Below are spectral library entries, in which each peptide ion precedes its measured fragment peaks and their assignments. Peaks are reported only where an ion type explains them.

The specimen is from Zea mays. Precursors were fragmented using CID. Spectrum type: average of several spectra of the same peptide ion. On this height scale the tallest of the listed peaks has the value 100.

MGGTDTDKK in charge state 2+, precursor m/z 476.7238
mass_to_charge=258.180, int=14, assignment=y2-NH3
mass_to_charge=345.170, int=18, assignment=y6-H2O(2+)
mass_to_charge=373.678, int=12, assignment=y7-H2O(2+)
mass_to_charge=382.682, int=17, assignment=y7(2+)
mass_to_charge=390.228, int=19, assignment=y3
mass_to_charge=433.151, int=28, assignment=internal TDTD
mass_to_charge=589.274, int=13, assignment=y5-NH3
mass_to_charge=606.300, int=4, assignment=y5
mass_to_charge=707.344, int=13, assignment=y6
mass_to_charge=746.361, int=9, assignment=y7-H2O
mass_to_charge=764.365, int=13, assignment=y7
mass_to_charge=803.368, int=7, assignment=y8-H2O
mass_to_charge=821.391, int=100, assignment=y8
Match probability: 99%

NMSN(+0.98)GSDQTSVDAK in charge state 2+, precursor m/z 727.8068
mass_to_charge=218.092, int=14, assignment=a2
mass_to_charge=218.149, int=11, assignment=y2
mass_to_charge=246.087, int=19, assignment=b2
mass_to_charge=333.118, int=15, assignment=b3
mass_to_charge=333.169, int=12, assignment=y3
mass_to_charge=432.241, int=15, assignment=y4
mass_to_charge=448.140, int=13, assignment=b4
mass_to_charge=519.268, int=20, assignment=y5
mass_to_charge=605.256, int=70, assignment=y12(2+)
mass_to_charge=620.319, int=37, assignment=y6
mass_to_charge=661.772, int=12, assignment=y13-H2O(2+)
mass_to_charge=670.778, int=27, assignment=y13(2+)
mass_to_charge=671.270, int=17, assignment=y13(2+)+i
mass_to_charge=707.223, int=8, assignment=b7
mass_to_charge=718.790, int=43, assignment=p-H2O(2+)
mass_to_charge=748.372, int=19, assignment=y7
mass_to_charge=835.280, int=7, assignment=b8
mass_to_charge=846.377, int=4, assignment=y8-NH3
mass_to_charge=863.409, int=18, assignment=y8
mass_to_charge=933.421, int=5, assignment=y9-NH3
mass_to_charge=936.321, int=6, assignment=b9
mass_to_charge=950.433, int=17, assignment=y9
mass_to_charge=1007.451, int=27, assignment=y10
mass_to_charge=1122.479, int=70, assignment=y11
mass_to_charge=1209.509, int=100, assignment=y12
Match probability: 99%

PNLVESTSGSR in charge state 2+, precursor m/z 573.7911
mass_to_charge=325.181, int=25, assignment=b3
mass_to_charge=396.254, int=6, assignment=a4
mass_to_charge=424.248, int=18, assignment=b4
mass_to_charge=507.244, int=11, assignment=y5
mass_to_charge=564.773, int=5, assignment=p-H2O(2+)
mass_to_charge=594.275, int=25, assignment=y6
mass_to_charge=705.311, int=11, assignment=y7-H2O
mass_to_charge=723.315, int=100, assignment=y7
mass_to_charge=822.385, int=56, assignment=y8
mass_to_charge=935.469, int=26, assignment=y9
mass_to_charge=1049.502, int=19, assignment=y10
Match probability: 99%

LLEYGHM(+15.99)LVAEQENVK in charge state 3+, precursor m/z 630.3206
mass_to_charge=356.211, int=9, assignment=b3
mass_to_charge=430.692, int=5, assignment=b7(2+)
mass_to_charge=487.183, int=9, assignment=internal EYGH
mass_to_charge=489.256, int=9, assignment=y4
mass_to_charge=617.316, int=23, assignment=y5
mass_to_charge=657.318, int=18, assignment=y11(2+)
mass_to_charge=685.828, int=20, assignment=y12(2+)
mass_to_charge=735.359, int=12, assignment=y13-CH4SO(2+)
mass_to_charge=746.356, int=27, assignment=y6
mass_to_charge=767.360, int=39, assignment=y13(2+)
mass_to_charge=799.882, int=22, assignment=y14-CH4SO(2+)
mass_to_charge=800.382, int=26, assignment=y14-CH4SO(2+)+i
mass_to_charge=817.393, int=80, assignment=y7
mass_to_charge=822.877, int=31, assignment=y14-H2O(2+)
mass_to_charge=831.880, int=100, assignment=y14(2+)
mass_to_charge=856.423, int=16, assignment=y15-CH4SO(2+)
mass_to_charge=860.391, int=17, assignment=b7
mass_to_charge=888.423, int=50, assignment=y15(2+)
mass_to_charge=916.461, int=21, assignment=y8
mass_to_charge=973.463, int=13, assignment=b8
mass_to_charge=1029.547, int=13, assignment=y9
mass_to_charge=1112.580, int=7, assignment=y10-CH4SO
mass_to_charge=1176.576, int=7, assignment=y10
Match probability: 99%

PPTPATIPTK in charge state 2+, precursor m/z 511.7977
mass_to_charge=296.156, int=44, assignment=b3
mass_to_charge=345.205, int=64, assignment=y3
mass_to_charge=463.256, int=33, assignment=y9(2+)
mass_to_charge=503.274, int=12, assignment=p-NH3(2+)
mass_to_charge=537.295, int=15, assignment=a6
mass_to_charge=547.277, int=20, assignment=b6-H2O
mass_to_charge=559.339, int=22, assignment=y5
mass_to_charge=565.286, int=54, assignment=b6
mass_to_charge=650.376, int=34, assignment=a7
mass_to_charge=660.366, int=19, assignment=b7-H2O
mass_to_charge=678.372, int=94, assignment=b7
mass_to_charge=727.424, int=100, assignment=y7
mass_to_charge=828.473, int=33, assignment=y8
mass_to_charge=876.465, int=22, assignment=b9
mass_to_charge=925.524, int=56, assignment=y9
Match probability: 99%

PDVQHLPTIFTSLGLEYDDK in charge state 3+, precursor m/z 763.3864
mass_to_charge=444.725, int=12, assignment=b8(2+)
mass_to_charge=478.264, int=5, assignment=internal VQHL
mass_to_charge=492.261, int=9, assignment=b9-H2O(2+)
mass_to_charge=501.267, int=18, assignment=b9(2+)
mass_to_charge=540.223, int=12, assignment=y4
mass_to_charge=570.765, int=7, assignment=y10(2+)
mass_to_charge=574.800, int=20, assignment=b10(2+)
mass_to_charge=577.267, int=11, assignment=b5
mass_to_charge=616.317, int=14, assignment=b11-H2O(2+)
mass_to_charge=625.325, int=20, assignment=b11(2+)
mass_to_charge=644.299, int=7, assignment=y11(2+)
mass_to_charge=659.834, int=32, assignment=b12-H2O(2+)
mass_to_charge=662.352, int=6, assignment=a6
mass_to_charge=668.837, int=15, assignment=b12(2+)
mass_to_charge=669.263, int=22, assignment=y5
mass_to_charge=690.347, int=34, assignment=b6
mass_to_charge=716.374, int=16, assignment=b13-H2O(2+)
mass_to_charge=753.890, int=11, assignment=b14(2+)
mass_to_charge=757.371, int=14, assignment=p-H2O(3+)
mass_to_charge=782.346, int=24, assignment=y6
mass_to_charge=799.889, int=13, assignment=y14(2+)
mass_to_charge=839.366, int=100, assignment=y7
mass_to_charge=870.436, int=8, assignment=b8-H2O
mass_to_charge=888.445, int=15, assignment=b8
mass_to_charge=952.447, int=25, assignment=y8
mass_to_charge=1001.525, int=23, assignment=b9
mass_to_charge=1039.481, int=31, assignment=y9
mass_to_charge=1140.526, int=24, assignment=y10
mass_to_charge=1148.598, int=7, assignment=b10
mass_to_charge=1287.595, int=7, assignment=y11
Match probability: 99%